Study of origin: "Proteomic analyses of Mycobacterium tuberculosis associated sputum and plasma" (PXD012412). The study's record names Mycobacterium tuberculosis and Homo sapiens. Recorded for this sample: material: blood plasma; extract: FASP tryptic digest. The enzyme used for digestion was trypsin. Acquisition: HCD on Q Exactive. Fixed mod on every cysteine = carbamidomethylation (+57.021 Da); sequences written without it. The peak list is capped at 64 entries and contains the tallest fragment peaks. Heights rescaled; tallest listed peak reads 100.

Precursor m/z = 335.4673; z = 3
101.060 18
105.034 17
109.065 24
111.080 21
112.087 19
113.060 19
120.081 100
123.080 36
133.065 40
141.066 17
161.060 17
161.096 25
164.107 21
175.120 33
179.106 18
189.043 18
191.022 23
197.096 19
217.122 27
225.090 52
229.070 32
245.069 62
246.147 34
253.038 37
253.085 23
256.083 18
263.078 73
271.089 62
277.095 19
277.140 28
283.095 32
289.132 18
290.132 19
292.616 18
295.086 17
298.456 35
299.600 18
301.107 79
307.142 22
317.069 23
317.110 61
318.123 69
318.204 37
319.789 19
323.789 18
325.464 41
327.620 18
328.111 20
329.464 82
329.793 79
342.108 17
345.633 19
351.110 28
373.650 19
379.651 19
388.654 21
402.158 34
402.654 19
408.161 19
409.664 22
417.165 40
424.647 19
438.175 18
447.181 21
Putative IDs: unassigned